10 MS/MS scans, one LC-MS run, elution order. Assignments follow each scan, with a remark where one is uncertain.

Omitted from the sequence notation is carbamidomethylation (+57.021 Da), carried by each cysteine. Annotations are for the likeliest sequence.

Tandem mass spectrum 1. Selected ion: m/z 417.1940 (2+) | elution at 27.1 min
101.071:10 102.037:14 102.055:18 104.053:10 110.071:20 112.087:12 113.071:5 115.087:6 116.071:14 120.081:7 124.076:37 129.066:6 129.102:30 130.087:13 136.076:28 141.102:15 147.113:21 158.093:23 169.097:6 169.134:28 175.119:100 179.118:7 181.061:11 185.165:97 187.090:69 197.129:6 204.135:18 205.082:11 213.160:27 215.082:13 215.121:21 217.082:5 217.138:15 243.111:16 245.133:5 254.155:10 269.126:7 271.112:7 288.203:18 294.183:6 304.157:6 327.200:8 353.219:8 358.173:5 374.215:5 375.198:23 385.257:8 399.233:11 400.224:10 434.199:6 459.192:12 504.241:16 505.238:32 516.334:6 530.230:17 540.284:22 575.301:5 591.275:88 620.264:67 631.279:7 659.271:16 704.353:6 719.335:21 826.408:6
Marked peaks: no ion series assigned
Likeliest peptide: not identified

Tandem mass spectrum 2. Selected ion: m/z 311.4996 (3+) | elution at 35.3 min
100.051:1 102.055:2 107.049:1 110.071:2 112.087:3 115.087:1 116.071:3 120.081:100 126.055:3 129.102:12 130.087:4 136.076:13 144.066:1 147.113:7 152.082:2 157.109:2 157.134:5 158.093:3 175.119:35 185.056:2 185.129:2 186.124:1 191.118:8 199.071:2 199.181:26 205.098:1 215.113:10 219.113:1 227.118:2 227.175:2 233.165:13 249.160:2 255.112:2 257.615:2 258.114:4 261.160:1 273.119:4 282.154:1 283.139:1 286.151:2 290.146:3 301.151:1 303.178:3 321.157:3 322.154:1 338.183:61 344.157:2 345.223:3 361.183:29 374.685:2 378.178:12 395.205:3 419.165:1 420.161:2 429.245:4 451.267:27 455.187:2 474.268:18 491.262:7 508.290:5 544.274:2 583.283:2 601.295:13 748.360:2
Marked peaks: imm F = 120.08 | y6+ = 601.30 | y1-H2O+ = 129.10 | y1+ = 147.11 | a2+ = 157.13 | y1-NH3+ = 130.09 | y4+ = 429.25 | y7++ = 374.69 | y6-H2O+ = 583.28 | y5+ = 544.27 | b2+ = 185.13 | y7+ = 748.36 | y6++ = 301.15 | internal GKD[Dehydrated] = 283.14
Likeliest peptide: LAFGDGKD[Dehydrated]K
Match probability: 50%
Other contenders: LAFGD[Dehydrated]GKDK (prob. 25%); another sequence or form (prob. 25%)

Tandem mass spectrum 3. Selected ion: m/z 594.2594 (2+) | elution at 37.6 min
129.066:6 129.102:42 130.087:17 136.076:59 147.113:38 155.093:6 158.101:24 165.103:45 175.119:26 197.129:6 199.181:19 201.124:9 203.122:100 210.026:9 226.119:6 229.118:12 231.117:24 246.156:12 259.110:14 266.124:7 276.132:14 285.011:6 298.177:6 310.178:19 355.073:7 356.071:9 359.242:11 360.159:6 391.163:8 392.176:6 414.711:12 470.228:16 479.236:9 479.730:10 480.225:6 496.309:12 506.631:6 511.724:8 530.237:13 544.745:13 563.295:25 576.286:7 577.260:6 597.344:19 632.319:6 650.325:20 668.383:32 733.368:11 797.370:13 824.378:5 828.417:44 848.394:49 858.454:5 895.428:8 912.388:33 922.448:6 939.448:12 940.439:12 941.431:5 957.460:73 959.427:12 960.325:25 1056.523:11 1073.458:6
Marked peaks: imm Y = 136.08 | y7-CH4SO+ = 848.39 | y7+ = 912.39 | y1+ = 175.12 | y4+ = 563.30 | y5+ = 650.33 | b2+ = 276.13 | b2-NH3+ = 259.11 | y6+ = 797.37 | y6-CH4SO+ = 733.37 | y8-H2O++ = 511.72 | b3+ = 391.16 | y5-H2O+ = 632.32
Likeliest peptide: FQDM[Oxidation]SPQYR
Match probability: 99%

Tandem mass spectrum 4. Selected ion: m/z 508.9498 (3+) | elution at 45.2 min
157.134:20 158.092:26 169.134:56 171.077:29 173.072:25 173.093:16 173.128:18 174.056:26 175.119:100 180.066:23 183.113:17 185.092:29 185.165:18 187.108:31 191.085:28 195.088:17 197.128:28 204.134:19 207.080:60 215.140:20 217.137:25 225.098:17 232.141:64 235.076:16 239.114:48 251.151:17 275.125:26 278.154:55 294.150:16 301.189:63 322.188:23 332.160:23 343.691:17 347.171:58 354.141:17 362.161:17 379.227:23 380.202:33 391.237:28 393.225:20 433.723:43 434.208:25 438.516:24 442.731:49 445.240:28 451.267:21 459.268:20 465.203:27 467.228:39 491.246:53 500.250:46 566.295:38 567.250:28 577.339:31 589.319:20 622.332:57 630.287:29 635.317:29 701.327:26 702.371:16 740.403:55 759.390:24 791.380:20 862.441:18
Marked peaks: y6+ = 740.40 | y2+ = 278.15 | y5+ = 577.34 | y3+ = 391.24 | b7++ = 393.23 | b5+ = 589.32 | b6++ = 343.69
Likeliest peptide: VKHHSPVYSVIMK
Match probability: 85%
Other contenders: another sequence or form (prob. 15%)

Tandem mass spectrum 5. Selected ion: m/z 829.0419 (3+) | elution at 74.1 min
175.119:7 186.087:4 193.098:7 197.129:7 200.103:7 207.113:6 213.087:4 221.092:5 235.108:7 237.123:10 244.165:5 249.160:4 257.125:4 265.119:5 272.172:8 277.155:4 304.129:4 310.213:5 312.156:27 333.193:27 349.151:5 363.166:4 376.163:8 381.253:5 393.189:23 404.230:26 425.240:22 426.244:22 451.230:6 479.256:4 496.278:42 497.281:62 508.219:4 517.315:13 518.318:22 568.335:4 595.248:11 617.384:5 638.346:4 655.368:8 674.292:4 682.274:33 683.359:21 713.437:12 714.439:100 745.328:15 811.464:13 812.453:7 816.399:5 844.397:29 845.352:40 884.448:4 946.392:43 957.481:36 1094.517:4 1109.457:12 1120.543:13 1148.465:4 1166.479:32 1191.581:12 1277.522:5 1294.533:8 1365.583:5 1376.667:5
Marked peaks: y7+ = 946.39 | y6+ = 845.35 | b9+ = 957.48 | y9+ = 1166.48 | b8+ = 844.40 | y2+ = 393.19 | b7+ = 745.33 | b10+ = 1120.54 | y8+ = 1109.46 | b11+ = 1191.58 | y4+ = 595.25 | y2-NH3+ = 376.16 | y10+ = 1294.53 | a2+ = 193.10 | y1+ = 175.12 | a8+ = 816.40 | b13+ = 1376.67 | y11+ = 1365.58 | b3+ = 349.15 | b2+ = 221.09 | b6+ = 674.29 | internal AQG = 257.13 | y9-H2O+ = 1148.47 | y3+ = 508.22 | internal YAQ = 363.17
Likeliest peptide: YGQSTHAVIYAQGYTYSSDW[Dioxidation]R
Match probability: 90%

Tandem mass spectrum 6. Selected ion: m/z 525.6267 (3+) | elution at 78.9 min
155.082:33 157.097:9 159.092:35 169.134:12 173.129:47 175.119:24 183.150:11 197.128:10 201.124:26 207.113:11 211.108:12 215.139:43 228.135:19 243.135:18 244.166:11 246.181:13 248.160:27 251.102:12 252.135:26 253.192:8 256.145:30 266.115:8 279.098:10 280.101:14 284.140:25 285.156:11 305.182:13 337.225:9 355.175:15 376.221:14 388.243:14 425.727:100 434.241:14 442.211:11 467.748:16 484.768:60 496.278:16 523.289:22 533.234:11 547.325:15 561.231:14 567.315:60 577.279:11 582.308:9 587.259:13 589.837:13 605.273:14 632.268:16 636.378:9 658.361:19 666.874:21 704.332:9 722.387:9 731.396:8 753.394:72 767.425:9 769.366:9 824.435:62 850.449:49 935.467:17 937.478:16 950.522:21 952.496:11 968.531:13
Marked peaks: y9++ = 484.77 | a2+ = 215.14 | y4++ = 252.14 | y1+ = 175.12 | y9-H2O+ = 950.52 | y13++ = 666.87 | y13-NH3++ = 658.36 | b2+ = 243.14 | y3+ = 388.24 | y9+ = 968.53 | y11++ = 589.84 | y14-H2O++ = 722.39 | y14++ = 731.40
Likeliest peptide: IEGPPLPGITPN[Deamidated]GRR
Match probability: 90%

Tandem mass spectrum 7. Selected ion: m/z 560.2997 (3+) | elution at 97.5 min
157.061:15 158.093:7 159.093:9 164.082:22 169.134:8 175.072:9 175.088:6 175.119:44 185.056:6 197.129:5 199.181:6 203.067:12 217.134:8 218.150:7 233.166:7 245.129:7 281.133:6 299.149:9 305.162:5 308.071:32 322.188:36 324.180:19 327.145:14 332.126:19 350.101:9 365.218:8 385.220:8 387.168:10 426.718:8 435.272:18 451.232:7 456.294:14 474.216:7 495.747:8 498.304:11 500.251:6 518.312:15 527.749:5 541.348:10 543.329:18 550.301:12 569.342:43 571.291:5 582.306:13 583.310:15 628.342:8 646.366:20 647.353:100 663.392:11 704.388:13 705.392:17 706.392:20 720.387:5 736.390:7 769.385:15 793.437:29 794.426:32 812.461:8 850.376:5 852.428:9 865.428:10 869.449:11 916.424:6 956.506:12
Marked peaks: b5+ = 569.34 | b4+ = 498.30 | a5+ = 541.35 | y7+ = 865.43 | y3+ = 365.22 | b3+ = 385.22 | y6+ = 736.39 | y2+ = 218.15
Likeliest peptide: LRDIAPFEEELFAK at M+1
Match probability: 85%
Other contenders: another sequence or form (prob. 15%)

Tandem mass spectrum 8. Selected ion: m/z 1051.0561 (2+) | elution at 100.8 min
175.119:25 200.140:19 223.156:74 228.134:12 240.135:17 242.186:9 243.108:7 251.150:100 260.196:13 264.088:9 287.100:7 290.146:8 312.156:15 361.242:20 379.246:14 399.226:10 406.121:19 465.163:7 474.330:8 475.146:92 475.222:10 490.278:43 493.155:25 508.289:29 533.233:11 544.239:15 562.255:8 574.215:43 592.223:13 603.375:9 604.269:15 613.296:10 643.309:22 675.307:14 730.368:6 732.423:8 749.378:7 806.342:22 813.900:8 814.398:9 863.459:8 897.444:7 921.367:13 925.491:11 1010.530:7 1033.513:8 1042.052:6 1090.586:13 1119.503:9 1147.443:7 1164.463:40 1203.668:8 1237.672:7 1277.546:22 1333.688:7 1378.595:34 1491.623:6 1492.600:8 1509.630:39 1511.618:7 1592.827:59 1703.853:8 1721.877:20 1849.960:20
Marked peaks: b2+ = 251.15 | a2+ = 223.16 | y13+ = 1592.83 | b4-H2O+ = 490.28 | b4+ = 508.29 | y15+ = 1849.96 | y14+ = 1721.88 | y3+ = 361.24 | internal IN-CO = 200.14 | b3+ = 379.25 | y9+ = 1090.59 | y2+ = 260.20 | internal IN = 228.13 | y15++ = 925.49 | y2-H2O+ = 242.19 | b13++ isotope = 814.40 | y5+ = 603.38 | y10+ = 1203.67 | y7+ = 863.46 | y4+ = 474.33 | y14-H2O+ = 1703.85 | b13++ = 813.90 | y6+ = 732.42 | b8+ = 1010.53 | b7+ = 897.44 | b10+ = 1237.67 | b12++ = 749.38 | precursor-NH3++ = 1042.05
Likeliest peptide: HLKEPYEINLMEELTLK at M+1
Match probability: 99%

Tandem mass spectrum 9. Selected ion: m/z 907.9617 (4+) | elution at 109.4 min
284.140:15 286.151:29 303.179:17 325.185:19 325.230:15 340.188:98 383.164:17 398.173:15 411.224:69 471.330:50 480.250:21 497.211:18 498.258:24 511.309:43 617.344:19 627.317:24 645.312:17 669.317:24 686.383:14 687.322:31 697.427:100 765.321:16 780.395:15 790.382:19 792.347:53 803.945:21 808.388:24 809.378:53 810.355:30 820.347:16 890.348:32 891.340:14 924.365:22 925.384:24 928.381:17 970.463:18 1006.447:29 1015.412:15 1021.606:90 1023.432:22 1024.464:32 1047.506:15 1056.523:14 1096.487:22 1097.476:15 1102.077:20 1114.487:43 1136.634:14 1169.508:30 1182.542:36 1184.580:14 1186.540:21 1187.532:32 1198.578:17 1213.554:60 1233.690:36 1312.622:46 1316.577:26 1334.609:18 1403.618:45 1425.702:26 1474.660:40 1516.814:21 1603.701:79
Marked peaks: y6+ = 697.43 | internal LPE = 340.19 | y9+ = 1021.61 | b10+ = 1213.55 | y4+ = 471.33 | b11+ = 1312.62 | y9++ = 511.31 | b9+ = 1114.49 | y11+ = 1233.69 | internal PGFHTF = 687.32 | b12+ = 1425.70 | b9-H2O+ = 1096.49 | y13+ = 1516.81 | y19++ = 1102.08 | y11++ = 617.34 | internal PNL = 325.19 | b14++ = 790.38 | b7+ = 928.38 | b6++ = 383.16 | b6+ = 765.32 | b8+ = 1015.41 | b18-H2O++ = 1047.51 | y10+ = 1136.63 | b18++ = 1056.52
Likeliest peptide: FTYTDHYSVVVLPGFHTFPWPDPNLPEPVKK at M+1
Match probability: 90%

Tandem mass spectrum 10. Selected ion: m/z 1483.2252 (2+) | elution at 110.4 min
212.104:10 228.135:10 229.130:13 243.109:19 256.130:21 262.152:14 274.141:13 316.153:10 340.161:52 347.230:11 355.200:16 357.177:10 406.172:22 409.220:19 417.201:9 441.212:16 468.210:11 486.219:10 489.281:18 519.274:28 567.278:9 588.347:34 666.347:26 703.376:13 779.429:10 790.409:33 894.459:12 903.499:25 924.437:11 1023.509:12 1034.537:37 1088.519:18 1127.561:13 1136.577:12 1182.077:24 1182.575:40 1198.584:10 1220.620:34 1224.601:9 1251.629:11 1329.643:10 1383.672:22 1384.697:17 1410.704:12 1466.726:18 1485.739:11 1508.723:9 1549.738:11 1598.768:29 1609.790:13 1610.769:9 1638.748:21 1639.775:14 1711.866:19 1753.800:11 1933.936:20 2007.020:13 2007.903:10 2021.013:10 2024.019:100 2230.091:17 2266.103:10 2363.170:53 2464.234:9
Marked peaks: y17+ = 2024.02 | y21+ = 2363.17 | internal QPN = 340.16 | y21++ isotope = 1182.58 | y9+ = 1034.54 | y5+ = 588.35 | y10+ = 1220.62 | y7+ = 790.41 | y13+ = 1598.77 | y8+ = 903.50 | y21++ = 1182.08 | y11+ = 1383.67 | b3-H2O+ = 256.13 | internal GGQ = 243.11 | y14+ = 1711.87 | y12-H2O+ = 1466.73 | y4+ = 489.28 | internal QPNT = 441.21 | b4-H2O+ = 355.20 | y2+ = 262.15 | y6+ = 703.38 | b3+ = 274.14 | b10-H2O+ = 924.44 | internal PN = 212.10 | internal SVE = 316.15 | internal LN = 228.14 | y20+ = 2266.10 | internal SVET = 417.20 | y22+ = 2464.23
Likeliest peptide: SVSVETPGGQPNTLNTYWMLSDVNLSR
Match probability: 90%

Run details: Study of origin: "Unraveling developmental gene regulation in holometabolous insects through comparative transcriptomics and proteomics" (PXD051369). Source organism: Bombyx mori. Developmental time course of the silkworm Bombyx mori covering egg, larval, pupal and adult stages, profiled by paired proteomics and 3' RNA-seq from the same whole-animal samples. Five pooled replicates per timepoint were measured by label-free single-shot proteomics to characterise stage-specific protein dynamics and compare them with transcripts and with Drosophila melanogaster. Experimental condition: material: whole animal; time: egg, freshly laid (white); stage: egg. Enzyme used for proteolysis: trypsin. Fragmentation: HCD; instrument: Orbitrap Exploris 480.